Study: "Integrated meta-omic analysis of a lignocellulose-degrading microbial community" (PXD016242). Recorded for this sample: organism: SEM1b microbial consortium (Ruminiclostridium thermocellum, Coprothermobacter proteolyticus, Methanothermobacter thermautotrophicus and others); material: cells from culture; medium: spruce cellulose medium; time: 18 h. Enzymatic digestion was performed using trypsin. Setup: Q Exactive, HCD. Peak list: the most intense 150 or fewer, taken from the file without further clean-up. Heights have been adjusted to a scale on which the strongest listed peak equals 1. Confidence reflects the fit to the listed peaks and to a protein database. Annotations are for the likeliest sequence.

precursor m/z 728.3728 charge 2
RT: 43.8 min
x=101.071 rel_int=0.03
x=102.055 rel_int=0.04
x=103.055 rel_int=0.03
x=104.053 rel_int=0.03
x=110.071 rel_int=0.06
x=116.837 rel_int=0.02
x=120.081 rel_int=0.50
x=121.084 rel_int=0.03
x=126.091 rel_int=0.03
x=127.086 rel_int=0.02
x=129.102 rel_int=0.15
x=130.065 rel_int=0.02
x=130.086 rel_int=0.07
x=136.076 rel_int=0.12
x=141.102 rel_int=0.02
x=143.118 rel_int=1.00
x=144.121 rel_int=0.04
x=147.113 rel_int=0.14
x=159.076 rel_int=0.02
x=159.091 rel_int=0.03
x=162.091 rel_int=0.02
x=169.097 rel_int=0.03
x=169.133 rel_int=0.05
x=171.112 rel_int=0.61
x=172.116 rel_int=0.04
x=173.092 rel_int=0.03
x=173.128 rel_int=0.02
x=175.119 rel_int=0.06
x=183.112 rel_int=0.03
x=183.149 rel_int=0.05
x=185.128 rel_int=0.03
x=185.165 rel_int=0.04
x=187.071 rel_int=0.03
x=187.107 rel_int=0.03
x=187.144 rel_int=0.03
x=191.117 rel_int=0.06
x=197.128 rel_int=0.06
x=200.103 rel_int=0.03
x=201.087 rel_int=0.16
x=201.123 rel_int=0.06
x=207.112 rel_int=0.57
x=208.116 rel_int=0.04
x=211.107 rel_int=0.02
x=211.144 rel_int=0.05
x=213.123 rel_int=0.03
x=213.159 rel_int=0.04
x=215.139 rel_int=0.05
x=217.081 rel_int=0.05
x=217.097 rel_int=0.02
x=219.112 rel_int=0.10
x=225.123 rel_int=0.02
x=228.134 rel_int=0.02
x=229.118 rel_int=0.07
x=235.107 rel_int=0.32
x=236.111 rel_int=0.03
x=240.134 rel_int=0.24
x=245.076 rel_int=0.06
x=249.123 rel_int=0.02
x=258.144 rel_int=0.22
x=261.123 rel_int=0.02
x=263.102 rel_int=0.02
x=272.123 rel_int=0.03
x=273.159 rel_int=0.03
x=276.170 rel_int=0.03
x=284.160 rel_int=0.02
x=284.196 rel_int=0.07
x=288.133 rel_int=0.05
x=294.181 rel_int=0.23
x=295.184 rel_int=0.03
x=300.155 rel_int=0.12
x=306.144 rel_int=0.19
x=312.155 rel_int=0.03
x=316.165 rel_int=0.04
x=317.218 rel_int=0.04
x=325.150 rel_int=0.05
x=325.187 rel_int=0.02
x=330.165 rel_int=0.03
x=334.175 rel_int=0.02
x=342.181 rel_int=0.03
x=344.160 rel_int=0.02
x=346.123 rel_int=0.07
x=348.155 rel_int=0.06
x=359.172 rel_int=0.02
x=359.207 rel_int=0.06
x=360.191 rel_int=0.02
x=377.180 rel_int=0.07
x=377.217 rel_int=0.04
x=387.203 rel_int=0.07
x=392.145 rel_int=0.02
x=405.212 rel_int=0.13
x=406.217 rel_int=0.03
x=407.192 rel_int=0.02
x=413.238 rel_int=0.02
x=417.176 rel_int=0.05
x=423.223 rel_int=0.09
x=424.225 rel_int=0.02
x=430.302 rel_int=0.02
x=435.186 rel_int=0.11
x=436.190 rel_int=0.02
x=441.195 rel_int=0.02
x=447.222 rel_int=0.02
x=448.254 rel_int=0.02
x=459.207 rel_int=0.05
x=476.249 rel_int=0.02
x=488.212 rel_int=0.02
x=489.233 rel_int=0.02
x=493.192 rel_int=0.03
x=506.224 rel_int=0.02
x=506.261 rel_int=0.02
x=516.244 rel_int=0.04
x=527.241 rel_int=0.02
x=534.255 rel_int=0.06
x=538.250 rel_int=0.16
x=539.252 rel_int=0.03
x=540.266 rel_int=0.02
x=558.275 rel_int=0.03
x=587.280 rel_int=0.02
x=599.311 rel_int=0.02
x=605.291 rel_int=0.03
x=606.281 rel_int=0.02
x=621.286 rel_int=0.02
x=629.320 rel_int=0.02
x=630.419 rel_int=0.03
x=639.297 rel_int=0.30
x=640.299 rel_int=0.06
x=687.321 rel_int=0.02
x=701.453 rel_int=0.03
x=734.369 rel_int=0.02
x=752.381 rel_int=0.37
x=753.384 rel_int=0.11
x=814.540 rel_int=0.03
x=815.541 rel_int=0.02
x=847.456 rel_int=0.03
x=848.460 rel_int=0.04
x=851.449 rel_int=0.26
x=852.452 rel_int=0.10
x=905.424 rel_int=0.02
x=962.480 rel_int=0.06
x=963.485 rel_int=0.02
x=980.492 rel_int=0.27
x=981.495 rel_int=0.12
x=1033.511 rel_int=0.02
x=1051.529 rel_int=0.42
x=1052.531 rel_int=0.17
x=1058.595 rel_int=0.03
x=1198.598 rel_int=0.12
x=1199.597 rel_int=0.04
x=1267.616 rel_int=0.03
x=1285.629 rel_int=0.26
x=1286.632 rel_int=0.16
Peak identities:
mz,ion
102.055,E immonium
120.081,F immonium
121.084,F immonium iso1
129.102,y1-H2O
130.086,y1-NH3
143.118,a2
144.121,a2 iso1
147.113,y1
169.097,int(VS-H2O)
171.112,b2
172.116,b2 iso1
173.092,int(AE-CO)
185.165,int(VL-CO)
187.107,int(VS)
187.144,int(LT-CO)
191.117,int(FA-CO)
197.128,int(LT-H2O)
201.087,int(AE)
201.123,int(EV-CO)
207.112,int(SF-CO)
208.116,int(SF-CO) iso1
211.107,int(EV-H2O)
213.159,int(VL)
215.139,int(LT)
217.081,int(TD)
217.097,int(SF-H2O)
219.112,int(FA)
229.118,int(EV)
235.107,int(SF)
236.111,int(SF) iso1
240.134,b3-H2O
245.076,int(DE)
258.144,b3
276.170,y2-H2O
288.133,int(SFA-H2O)
294.181,y2
295.184,y2 iso1
300.155,int(AEV)
306.144,int(SFA)
312.155,int(LTD-H2O)
316.165,int(VSF-H2O)
330.165,int(LTD)
334.175,int(VSF)
346.123,int(TDE)
348.155,int(FAE)
377.217,a4
387.203,b4-H2O
392.145,int(DEF)
405.212,b4
406.217,b4 iso1
413.238,int(AEVL)
423.223,y3
424.225,y3 iso1
435.186,int(SFAE)
436.190,int(SFAE) iso1
447.222,int(FAEV)
448.254,a5
459.207,int(LTDE)
476.249,b5
493.192,int(TDEF)
538.250,y4
539.252,y4 iso1
587.280,b6-H2O
605.291,b6
621.286,y5-H2O
639.297,y5
640.299,y5 iso1
734.369,y6-H2O
752.381,y6
753.384,y6 iso1
851.449,y7
852.452,y7 iso1
962.480,y8-H2O
963.485,y8-H2O iso1
980.492,y8
981.495,y8 iso1
1033.511,b10
1051.529,y9
1052.531,y9 iso1
1198.598,y10
1199.597,y10 iso1
1267.616,y11-H2O
1285.629,y11
1286.632,y11 iso1
Sequences that fit:
1. AVSFAEVLTDEFK [99%]
Formula: C67H102N14O22 | Precursor error: +1.2 ppm | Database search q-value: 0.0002 | Protein's organism: Acetivibrio thermocellus